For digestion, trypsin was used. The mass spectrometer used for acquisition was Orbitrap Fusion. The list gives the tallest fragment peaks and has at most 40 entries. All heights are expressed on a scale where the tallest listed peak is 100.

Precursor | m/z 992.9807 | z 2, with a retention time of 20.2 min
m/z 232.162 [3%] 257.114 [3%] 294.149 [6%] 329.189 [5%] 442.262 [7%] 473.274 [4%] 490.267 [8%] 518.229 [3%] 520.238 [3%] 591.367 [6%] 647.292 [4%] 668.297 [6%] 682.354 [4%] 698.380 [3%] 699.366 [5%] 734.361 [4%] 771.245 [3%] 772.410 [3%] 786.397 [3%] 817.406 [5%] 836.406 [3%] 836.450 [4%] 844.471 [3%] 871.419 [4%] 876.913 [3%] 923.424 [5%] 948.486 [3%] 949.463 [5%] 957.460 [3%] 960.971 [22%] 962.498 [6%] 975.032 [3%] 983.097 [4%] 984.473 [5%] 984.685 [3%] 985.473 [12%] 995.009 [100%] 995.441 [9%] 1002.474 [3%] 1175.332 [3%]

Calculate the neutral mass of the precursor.
The value is 1983.947 Da, the product of (m/z − 1.00728) and 2.

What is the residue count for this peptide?
Length: 18 residues.

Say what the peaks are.
294.149 = y2; 490.267 = y4; 836.406 = y8; 957.460 = y17++; 442.262 = b4; 699.366 = b6; 786.397 = b7; 1002.474 = b9; 647.292 = b12++; 984.473 = precursor-NH3++

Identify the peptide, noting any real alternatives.
AKELQESTDFGSTTPVM(ox)K
Confidence: 0.99

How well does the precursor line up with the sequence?
The expected m/z is 992.9802, making the error +0.5 ppm.

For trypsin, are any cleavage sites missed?
Total missed: 1 (after K2).